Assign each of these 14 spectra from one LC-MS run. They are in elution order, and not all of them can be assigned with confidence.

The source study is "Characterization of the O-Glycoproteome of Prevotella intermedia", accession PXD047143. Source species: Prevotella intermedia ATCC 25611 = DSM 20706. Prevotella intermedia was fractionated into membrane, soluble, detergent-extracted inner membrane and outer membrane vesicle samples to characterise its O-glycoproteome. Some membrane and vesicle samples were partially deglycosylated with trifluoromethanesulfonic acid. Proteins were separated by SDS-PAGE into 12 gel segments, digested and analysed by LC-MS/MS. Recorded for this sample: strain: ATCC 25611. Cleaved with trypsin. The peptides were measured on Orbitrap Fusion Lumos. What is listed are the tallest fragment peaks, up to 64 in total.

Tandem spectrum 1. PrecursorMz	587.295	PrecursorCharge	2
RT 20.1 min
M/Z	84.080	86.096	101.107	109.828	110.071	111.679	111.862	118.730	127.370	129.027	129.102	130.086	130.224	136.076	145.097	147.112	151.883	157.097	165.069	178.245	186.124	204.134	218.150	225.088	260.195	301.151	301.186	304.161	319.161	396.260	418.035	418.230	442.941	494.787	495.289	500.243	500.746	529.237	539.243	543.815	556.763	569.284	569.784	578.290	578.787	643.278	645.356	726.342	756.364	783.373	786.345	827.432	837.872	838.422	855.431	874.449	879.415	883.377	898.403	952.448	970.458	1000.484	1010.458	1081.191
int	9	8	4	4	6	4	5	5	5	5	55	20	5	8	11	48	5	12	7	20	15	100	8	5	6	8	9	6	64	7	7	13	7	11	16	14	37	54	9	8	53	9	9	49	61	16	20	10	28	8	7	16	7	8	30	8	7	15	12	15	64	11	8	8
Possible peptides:
1) QREN[Deamidated]NLVDGK [probable]
2) Q[Deamidated]RENNLVDGK [unlikely]
The site of the modification is ambiguous.
Modified residues: deamidation on N4; Calculated monoisotopic mass: 1172.5786 Da; Explained intensity: 63%
Peak assignments (first sequence):
ion	m/z
immonium K-NH3	84.080
immonium L/I	86.096
immonium K	101.107
y1-H2O+	129.102
y1-NH3+	130.086
y1+	147.112
y2-H2O+	186.124
y2+	204.134
y3-H2O+	301.151
y3+	319.161
y4+	418.230
b4+	529.237
precursor-H2O++	578.290
precursor-NH3++	578.787
b5+	643.278
y6+	645.356
b6+	756.364
a7+	827.432
b7+	855.431
b8-H2O+	952.448
b8+	970.458
b9-NH3+	1010.458

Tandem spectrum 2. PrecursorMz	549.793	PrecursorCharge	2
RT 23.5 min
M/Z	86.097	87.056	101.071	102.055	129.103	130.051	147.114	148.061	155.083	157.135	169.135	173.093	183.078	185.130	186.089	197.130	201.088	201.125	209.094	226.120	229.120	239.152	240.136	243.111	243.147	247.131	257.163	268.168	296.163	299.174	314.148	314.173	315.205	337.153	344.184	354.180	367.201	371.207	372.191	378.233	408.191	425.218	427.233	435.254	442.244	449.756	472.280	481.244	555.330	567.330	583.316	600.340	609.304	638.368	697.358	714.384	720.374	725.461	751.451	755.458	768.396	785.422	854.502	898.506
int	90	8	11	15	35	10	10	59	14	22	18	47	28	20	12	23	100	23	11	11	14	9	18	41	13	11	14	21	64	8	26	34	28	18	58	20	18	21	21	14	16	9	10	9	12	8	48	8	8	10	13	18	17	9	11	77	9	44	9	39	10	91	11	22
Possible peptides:
1) EALANQKPVE [confident]
Modified residues: none; Calculated monoisotopic mass: 1097.5717 Da; Explained intensity: 72%; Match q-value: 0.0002; Cleavage: one end was not made by the enzyme
Peak assignments:
ion	m/z
immonium L/I	86.097
immonium N	87.056
immonium Q	101.071
a1+	102.055
y1-H2O+	130.051
y1+	148.061
int AL-CO	157.135
int PV-CO	169.135
a2+	173.093
b2-H2O+	183.078
int AL	185.130
int AN	186.089
int PV	197.130
b2+	201.088
y2-H2O+	229.120
int NQ	243.111
y2+	247.131
int QK	257.163
b3-H2O+	296.163
int LAN	299.174
int ANQ	314.148
b3+	314.173
y3+	344.184
b4-H2O+	367.201
int NQK	371.207
int LANQ	427.233
int ANQK	442.244
y8++	449.756
y4+	472.280
b5-H2O+	481.244
y5-NH3+	583.316
y5+	600.340
b6-H2O+	609.304
y6-NH3+	697.358
y6+	714.384
y7-NH3+	768.396
y7+	785.422
y8+	898.506

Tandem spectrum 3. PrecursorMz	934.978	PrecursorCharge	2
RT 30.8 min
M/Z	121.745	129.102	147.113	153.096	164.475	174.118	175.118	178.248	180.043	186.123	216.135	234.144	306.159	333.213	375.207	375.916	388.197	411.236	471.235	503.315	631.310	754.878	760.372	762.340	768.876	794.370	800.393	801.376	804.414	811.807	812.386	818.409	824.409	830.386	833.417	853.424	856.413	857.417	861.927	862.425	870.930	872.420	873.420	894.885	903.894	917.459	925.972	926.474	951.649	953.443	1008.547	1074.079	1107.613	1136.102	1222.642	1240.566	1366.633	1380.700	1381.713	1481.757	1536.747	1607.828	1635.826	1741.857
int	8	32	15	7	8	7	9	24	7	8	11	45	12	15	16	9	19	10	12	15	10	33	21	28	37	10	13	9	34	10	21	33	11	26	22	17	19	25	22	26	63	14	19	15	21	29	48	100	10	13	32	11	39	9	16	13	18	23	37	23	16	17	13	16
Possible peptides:
1) KGW[Oxidation]TGTDVGRYEGLVSK [probable]
Modified residues: oxidation on W3; Calculated monoisotopic mass: 1867.9428 Da; Explained intensity: 57%; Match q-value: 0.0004
Peak assignments:
ion	m/z
y1-H2O+	129.102
y1+	147.113
b2+	186.123
y2-H2O+	216.135
y2+	234.144
y3+	333.213
b3+	388.197
b4-H2O+	471.235
y5+	503.315
b7+	762.340
b14++	768.876
b15++	818.409
y15-H2O++	833.417
b16++	861.927
b16++ M+1	862.425
y16++	870.930
precursor-H2O++	925.972
precursor-H2O++ M+1	926.474
y9+	1008.547
y10+	1107.613
y11+	1222.642
b12+	1366.633
y13+	1380.700
y13+ M+1	1381.713
y14+	1481.757
b14+	1536.747

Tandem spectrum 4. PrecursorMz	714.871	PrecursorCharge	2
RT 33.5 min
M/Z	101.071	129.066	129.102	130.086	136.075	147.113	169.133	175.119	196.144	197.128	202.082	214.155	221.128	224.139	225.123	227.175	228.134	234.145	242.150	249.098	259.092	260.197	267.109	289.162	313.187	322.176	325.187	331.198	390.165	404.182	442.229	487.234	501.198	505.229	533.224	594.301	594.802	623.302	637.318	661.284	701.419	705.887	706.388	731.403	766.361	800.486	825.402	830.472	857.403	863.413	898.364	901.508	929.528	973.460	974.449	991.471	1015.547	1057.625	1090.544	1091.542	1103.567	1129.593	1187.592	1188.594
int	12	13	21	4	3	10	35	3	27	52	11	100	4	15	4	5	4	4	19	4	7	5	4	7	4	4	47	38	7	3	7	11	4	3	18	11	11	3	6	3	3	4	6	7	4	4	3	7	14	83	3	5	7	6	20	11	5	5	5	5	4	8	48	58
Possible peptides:
1) QIPVQPE[Methyl]YEPSK [likely]
2) QIPVQPEYE[Methyl]PSK [unlikely]
The site of the modification is ambiguous.
Peak assignments (first sequence):
ion	m/z
a1+	101.071
y1-H2O+	129.102
y1-NH3+	130.086
immonium Y	136.075
y1+	147.113
int PV-CO	169.133
int PV	197.128
a2+	214.155
b2-H2O+	224.139
b2-NH3+	225.123
int VQ	228.134
y2+	234.145
b2+	242.150
y3-H2O+	313.187
b3-NH3+	322.176
int PVQ	325.187
y3+	331.198
int YEP	390.165
int PE[Methyl]Y	404.182
y4-H2O+	442.229
y8-H2O++	487.234
int PE[Methyl]YE	533.224
y10++	594.301
y10++ M+1	594.802
y5+	623.302
y6+	766.361
y7+	863.413
y8-H2O+	973.460
y8-NH3+	974.449
y8+	991.471
y9+	1090.544
y9+ M+1	1091.542
y10+	1187.592
y10+ M+1	1188.594

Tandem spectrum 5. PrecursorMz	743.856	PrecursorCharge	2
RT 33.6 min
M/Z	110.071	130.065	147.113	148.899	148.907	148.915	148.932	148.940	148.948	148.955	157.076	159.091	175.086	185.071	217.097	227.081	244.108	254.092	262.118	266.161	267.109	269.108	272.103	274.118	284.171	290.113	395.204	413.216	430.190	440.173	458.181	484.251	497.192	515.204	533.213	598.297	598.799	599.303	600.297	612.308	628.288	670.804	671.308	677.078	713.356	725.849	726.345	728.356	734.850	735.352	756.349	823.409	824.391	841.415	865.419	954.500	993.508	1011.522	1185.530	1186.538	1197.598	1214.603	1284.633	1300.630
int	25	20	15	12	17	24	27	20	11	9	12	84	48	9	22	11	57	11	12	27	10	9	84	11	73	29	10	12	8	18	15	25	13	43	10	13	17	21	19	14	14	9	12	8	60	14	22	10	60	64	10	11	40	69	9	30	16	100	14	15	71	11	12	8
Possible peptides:
1) W[Oxidation]SWGIQTQAEHK [likely]
Peak assignments:
ion	m/z
immonium H	110.071
y1+	147.113
immonium W	159.091
a1+	175.086
int WG	244.108
a2+	262.118
y2-H2O+	266.161
int EH	267.109
b2-H2O+	272.103
int SW	274.118
y2+	284.171
b2+	290.113
y3-H2O+	395.204
y3+	413.216
int TQAE	430.190
b3-H2O+	458.181
y4+	484.251
b4-H2O+	515.204
b4+	533.213
y10++	599.303
y5+	612.308
b5-H2O+	628.288
b11++	670.804
b11++ M+1	671.308
y6+	713.356
precursor-H2O++	734.850
precursor-H2O++ M+1	735.352
b6-H2O+	756.349
y7-H2O+	823.409
y7-NH3+	824.391
y7+	841.415
y8+	954.500
y9-H2O+	993.508
y9+	1011.522
b10-H2O+	1185.530
b10-H2O+ M+1	1186.538
y10+	1197.598
y11+	1284.633

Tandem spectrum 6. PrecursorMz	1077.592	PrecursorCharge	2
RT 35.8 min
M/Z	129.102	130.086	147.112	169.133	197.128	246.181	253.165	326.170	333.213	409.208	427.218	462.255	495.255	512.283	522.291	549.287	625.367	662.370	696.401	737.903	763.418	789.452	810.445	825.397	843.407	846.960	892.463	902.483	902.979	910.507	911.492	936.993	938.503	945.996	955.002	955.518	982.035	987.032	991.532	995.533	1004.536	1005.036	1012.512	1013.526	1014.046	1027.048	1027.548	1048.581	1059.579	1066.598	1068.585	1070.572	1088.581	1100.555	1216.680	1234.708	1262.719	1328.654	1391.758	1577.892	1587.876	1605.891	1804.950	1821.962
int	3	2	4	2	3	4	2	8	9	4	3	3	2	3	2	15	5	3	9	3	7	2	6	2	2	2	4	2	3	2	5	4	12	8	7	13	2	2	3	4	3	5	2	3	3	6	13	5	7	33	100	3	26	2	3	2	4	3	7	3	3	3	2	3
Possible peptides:
1) [Acetyl]-LREALANQKPVETISESVK [likely]
Peak assignments:
ion	m/z
y1-H2O+	129.102
y1-NH3+	130.086
y1+	147.112
int PV-CO	169.133
int PV	197.128
y2+	246.181
int PVE	326.170
y3+	333.213
int PVET	427.218
y4+	462.255
b4-NH3+	495.255
b4+	512.283
y5+	549.287
b5+	625.367
y6+	662.370
b6+	696.401
b13-H2O++	737.903
y7+	763.418
b7+	810.445
b15++	846.960
y8+	892.463
b16-H2O++	902.483
b16-NH3++	902.979
a8+	910.507
b16++	911.492
b8+	938.503
b17-H2O++	945.996
b17++	955.002
y9+	991.532
b18-H2O++	995.533
b18++	1004.536
b18++ M+1	1005.036
b9-H2O+	1048.581
b9+	1066.598
precursor-H2O++	1068.585
y10-H2O+	1070.572
y10+	1088.581
y11+	1216.680
b11+	1262.719
b12+	1391.758
a14+	1577.892
b14-H2O+	1587.876
b14+	1605.891
b16-NH3+	1804.950
b16+	1821.962

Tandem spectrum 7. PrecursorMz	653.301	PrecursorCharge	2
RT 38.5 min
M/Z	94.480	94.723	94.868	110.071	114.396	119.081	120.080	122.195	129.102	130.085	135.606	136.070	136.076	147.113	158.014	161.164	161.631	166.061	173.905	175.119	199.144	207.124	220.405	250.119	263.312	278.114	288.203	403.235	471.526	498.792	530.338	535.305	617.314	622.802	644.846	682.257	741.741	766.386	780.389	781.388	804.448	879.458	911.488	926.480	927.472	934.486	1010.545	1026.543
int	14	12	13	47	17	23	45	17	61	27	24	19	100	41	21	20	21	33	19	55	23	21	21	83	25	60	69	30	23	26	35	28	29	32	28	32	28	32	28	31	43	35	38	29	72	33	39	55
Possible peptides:
1) TC[Carbamidomethyl]YVYVDDLR with an M+2 precursor [probable]
Modified residues: carbamidomethylation on C2; Calculated monoisotopic mass: 1302.5914 Da; Explained intensity: 19%; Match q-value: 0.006
Peak assignments:
ion	m/z
immonium Y	136.076
y1+	175.119
y2+	288.203
y6+	780.389
y6+ M+1	781.388
y7+	879.458

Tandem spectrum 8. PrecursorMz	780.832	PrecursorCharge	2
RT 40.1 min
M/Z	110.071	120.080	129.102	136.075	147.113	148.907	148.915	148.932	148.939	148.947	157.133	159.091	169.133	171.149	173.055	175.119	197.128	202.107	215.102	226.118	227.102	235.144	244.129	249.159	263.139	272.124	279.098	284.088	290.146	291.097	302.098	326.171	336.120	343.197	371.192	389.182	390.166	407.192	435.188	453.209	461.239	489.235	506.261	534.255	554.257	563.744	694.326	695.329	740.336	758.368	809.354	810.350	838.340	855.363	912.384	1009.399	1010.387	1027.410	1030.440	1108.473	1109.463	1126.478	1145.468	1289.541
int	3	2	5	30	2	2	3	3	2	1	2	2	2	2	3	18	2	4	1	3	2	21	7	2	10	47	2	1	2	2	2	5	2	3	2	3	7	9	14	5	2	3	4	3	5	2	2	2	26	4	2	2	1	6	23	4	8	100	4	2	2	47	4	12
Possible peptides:
1) GDVYVN[Deamidated]GDWTYDR [confident]
Modified residues: deamidation on N6; Calculated monoisotopic mass: 1559.6529 Da; Explained intensity: 81%; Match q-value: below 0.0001
Peak assignments:
ion	m/z
immonium Y	136.075
immonium W	159.091
b2+	173.055
y1+	175.119
int DV	215.102
int VY-CO	235.144
a3+	244.129
int VY	263.139
b3+	272.124
int YD	279.098
y2+	290.146
a4+	407.192
b4+	435.188
y3+	453.209
a5+	506.261
b5+	534.255
y4+	554.257
y9++	563.744
y5+	740.336
y6-NH3+	838.340
y6+	855.363
y7+	912.384
y8-H2O+	1009.399
y8-NH3+	1010.387
y8+	1027.410
y9+	1126.478
y10+	1289.541

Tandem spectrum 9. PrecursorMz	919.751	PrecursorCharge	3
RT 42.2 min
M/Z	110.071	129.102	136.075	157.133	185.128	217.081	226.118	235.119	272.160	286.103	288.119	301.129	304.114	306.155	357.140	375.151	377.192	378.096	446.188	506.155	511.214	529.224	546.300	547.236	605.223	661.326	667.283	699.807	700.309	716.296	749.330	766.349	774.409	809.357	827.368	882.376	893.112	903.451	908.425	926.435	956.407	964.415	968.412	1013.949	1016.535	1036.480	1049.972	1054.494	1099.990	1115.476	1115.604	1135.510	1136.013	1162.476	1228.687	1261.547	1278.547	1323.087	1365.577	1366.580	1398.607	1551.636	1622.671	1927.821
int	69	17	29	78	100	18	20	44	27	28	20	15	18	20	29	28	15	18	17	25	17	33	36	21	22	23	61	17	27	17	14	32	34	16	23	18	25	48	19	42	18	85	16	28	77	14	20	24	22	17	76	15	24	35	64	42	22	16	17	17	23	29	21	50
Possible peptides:
1) IASSEATAVPAHAGESYFSDVHYNSF [confident]
Modified residues: none; Calculated monoisotopic mass: 2756.2354 Da; Explained intensity: 46%; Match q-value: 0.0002; From protein: Porin (CTM59_04735, A0A2M8TNA0); Cleavage: one end was not made by the enzyme
Peak assignments:
ion	m/z
immonium H	110.071
immonium Y	136.075
a2+	157.133
b2+	185.128
b3+	272.160
int SSE-H2O	286.103
int SEA	288.119
int SSE	304.114
int PAH	306.155
int ASSE	375.151
int PAHA	377.192
y5+	667.283
y6-NH3+	749.330
y6+	766.349
y17++	964.415
y8+	968.412
y18++	1013.949
y20++	1099.990
y9+	1115.476
y21++	1135.510
y21++ M+1	1136.013
y10+	1278.547
y11+	1365.577
y11+ M+1	1366.580
y13+	1551.636
y14+	1622.671
y17+	1927.821

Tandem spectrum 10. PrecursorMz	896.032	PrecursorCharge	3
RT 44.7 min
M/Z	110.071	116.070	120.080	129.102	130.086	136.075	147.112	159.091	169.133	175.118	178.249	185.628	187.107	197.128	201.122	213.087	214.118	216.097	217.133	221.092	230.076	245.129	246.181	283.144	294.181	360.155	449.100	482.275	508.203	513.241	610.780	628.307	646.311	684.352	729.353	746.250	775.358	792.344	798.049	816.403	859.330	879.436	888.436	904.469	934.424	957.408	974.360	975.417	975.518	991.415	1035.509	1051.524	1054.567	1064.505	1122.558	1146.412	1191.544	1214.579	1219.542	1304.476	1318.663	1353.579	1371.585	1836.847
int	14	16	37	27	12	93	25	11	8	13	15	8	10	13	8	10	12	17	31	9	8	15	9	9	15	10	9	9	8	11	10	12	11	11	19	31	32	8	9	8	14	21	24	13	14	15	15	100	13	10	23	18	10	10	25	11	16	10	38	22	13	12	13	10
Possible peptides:
1) IDRNETMDPFYGTGDDIC[Cysteinyl]DDFK [probable]
Modified residues: cysteinylation on C18; Calculated monoisotopic mass: 2685.0669 Da; Explained intensity: 54%; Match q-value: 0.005; From protein: Hemin-binding protein (CUB97_01420, A0A2M8M762)
Peak assignments:
ion	m/z
immonium F	120.080
y1-H2O+	129.102
y1-NH3+	130.086
immonium Y	136.075
y1+	147.112
a2+	201.122
int DP	213.087
int GTG	216.097
int PF-CO	217.133
int YG	221.092
int PF	245.129
y2+	294.181
int DPF	360.155
b5+	628.307
b6+	729.353
y5+	746.250
y6+	859.330
b8-H2O+	957.408
y7+	974.360
b8+	975.417
y9+	1146.412
a10+	1191.544
b10+	1219.542
y11+	1304.476

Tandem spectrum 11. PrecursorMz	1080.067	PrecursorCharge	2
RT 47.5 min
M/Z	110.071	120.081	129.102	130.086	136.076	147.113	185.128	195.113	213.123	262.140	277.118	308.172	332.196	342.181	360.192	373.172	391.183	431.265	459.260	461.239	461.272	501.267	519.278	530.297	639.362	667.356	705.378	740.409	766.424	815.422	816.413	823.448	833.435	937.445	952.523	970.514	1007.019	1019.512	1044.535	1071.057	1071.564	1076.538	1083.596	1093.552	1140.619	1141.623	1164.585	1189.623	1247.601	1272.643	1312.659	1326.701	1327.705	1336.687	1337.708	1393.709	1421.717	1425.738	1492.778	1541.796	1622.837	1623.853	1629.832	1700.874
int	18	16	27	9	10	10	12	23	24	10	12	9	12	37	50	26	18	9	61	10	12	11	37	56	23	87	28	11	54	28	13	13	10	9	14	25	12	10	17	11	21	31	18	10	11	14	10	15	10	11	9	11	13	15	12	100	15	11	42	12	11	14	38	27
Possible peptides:
1) [Delta:H(2)C(2)]-VSFVAHVGFLGWQSVKEDK [probable]
Modified residues: an acetaldehyde adduct on the N-terminus; Calculated monoisotopic mass: 2158.1211 Da; Explained intensity: 87%; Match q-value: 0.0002
Peak assignments:
ion	m/z
immonium H	110.071
immonium F	120.081
y1-H2O+	129.102
y1-NH3+	130.086
y1+	147.113
a2+	185.128
b2-H2O+	195.113
b2+	213.123
y2+	262.140
int VAH	308.172
a3+	332.196
b3-H2O+	342.181
b3+	360.192
y3-H2O+	373.172
y3+	391.183
a4+	431.265
b4+	459.260
y4-H2O+	501.267
y4+	519.278
b5+	530.297
a6+	639.362
b6+	667.356
y6+	705.378
b7+	766.424
y14++	815.422
y7-NH3+	816.413
b8+	823.448
y7+	833.435
b9+	970.514
b18++	1007.019
y8+	1019.512
precursor-H2O++	1071.057
precursor-NH3++	1071.564
y9+	1076.538
b10+	1083.596
b11+	1140.619
b11+ M+1	1141.623
y10+	1189.623
b12+	1326.701
b12+ M+1	1327.705
y11+	1336.687
y12+	1393.709
y13+	1492.778
b14+	1541.796
b15-H2O+	1622.837
b15-H2O+ M+1	1623.853
y14+	1629.832
y15+	1700.874

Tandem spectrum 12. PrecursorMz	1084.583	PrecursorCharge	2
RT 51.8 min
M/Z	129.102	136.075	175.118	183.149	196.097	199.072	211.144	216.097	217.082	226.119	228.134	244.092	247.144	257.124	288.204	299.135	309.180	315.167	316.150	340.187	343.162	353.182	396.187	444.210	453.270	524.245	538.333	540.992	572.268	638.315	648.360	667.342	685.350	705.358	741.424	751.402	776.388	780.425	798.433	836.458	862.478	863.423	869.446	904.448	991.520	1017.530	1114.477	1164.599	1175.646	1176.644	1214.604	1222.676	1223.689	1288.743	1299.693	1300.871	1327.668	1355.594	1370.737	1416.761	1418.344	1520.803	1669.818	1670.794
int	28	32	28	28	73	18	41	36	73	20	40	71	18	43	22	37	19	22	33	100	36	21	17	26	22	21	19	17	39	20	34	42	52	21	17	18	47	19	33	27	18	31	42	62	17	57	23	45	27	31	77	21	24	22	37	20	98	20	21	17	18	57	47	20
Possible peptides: no reliable match

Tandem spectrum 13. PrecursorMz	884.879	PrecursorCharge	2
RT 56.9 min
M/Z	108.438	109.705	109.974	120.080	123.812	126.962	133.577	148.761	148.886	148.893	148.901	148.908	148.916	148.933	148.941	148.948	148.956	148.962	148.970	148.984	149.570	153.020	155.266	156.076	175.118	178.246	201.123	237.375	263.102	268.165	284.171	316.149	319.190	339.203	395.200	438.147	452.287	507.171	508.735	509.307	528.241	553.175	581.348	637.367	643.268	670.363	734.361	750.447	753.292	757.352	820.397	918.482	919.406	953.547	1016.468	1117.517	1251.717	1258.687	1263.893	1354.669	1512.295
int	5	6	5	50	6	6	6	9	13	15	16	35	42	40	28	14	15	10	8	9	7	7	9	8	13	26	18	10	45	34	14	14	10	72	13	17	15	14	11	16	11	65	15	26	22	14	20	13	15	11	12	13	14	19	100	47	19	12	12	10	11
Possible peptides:
1) C[Pyro-carbamidomethyl]FFDVTPYIDDEHK [likely]
Peak assignments:
ion	m/z
immonium F	120.080
y2+	284.171
int DVT	316.149
y3-H2O+	395.200
b3+	438.147
y8++	508.735
y4+	528.241
b4+	553.175
y5+	643.268
b6+	753.292
y8+	1016.468
y9+	1117.517

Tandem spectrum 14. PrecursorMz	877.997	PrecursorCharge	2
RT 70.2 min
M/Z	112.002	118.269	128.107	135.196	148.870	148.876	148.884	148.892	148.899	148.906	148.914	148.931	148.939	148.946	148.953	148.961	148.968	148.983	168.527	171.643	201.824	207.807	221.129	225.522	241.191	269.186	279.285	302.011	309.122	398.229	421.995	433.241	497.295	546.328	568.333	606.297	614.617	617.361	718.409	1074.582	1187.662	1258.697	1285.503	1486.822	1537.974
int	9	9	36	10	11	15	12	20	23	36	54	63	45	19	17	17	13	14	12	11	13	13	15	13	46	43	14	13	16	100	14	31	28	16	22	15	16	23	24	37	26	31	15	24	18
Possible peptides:
1) [Acetyl]-IIEVAINEITAITGQK [likely]
Peak assignments:
ion	m/z
a1+	128.107
a2+	241.191
b2+	269.186
b3+	398.229
y4+	433.241
b4+	497.295
y5+	546.328
b5+	568.333
y6+	617.361
y7+	718.409
y10+	1074.582
y11+	1187.662
y12+	1258.697
y14+	1486.822